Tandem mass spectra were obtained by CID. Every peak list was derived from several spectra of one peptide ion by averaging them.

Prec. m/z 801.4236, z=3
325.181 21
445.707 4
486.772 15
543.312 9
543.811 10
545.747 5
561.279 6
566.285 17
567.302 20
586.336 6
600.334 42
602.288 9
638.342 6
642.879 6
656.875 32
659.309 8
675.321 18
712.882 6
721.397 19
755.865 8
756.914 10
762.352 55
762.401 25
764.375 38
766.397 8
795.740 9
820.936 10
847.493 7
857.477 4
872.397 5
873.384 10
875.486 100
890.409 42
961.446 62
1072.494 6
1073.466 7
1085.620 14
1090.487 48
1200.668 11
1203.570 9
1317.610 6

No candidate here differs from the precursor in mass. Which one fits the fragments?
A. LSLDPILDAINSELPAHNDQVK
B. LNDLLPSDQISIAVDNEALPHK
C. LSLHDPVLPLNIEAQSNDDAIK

C, peptide LSLHDPVLPLNIEAQSNDDAIK.

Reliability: 99%
Annotation: b8 = 875.49, y9 = 961.45, y7 = 762.35, y10 = 1090.49, b11^2+ = 600.33, y8 = 890.41, y14^2+ = 764.38, b12^2+ = 656.88, b7 = 762.40, int(PLN) = 325.18, int(PLNIE) = 567.30, b13^2+ = 721.40, y6 = 675.32, b5 = 566.29, b9^2+ = 486.77, b10 = 1085.62, y8-NH3 = 873.38, b14^2+ = 756.91, b15^2+ = 820.94, b10^2+ iso1 = 543.81, b10^2+ = 543.31, y11 = 1203.57, y11^2+ = 602.29, precursor-NH3^3+ = 795.74, y14-NH3^2+ = 755.87, y12^2+ = 659.31, y10-NH3 = 1073.47, a8 = 847.49, y12 = 1317.61, b13-NH3^2+ = 712.88, int(PLNIEA) = 638.34, y5 = 561.28, y8-H2O = 872.40, y10^2+ = 545.75, y8^2+ = 445.71, b8-H2O = 857.48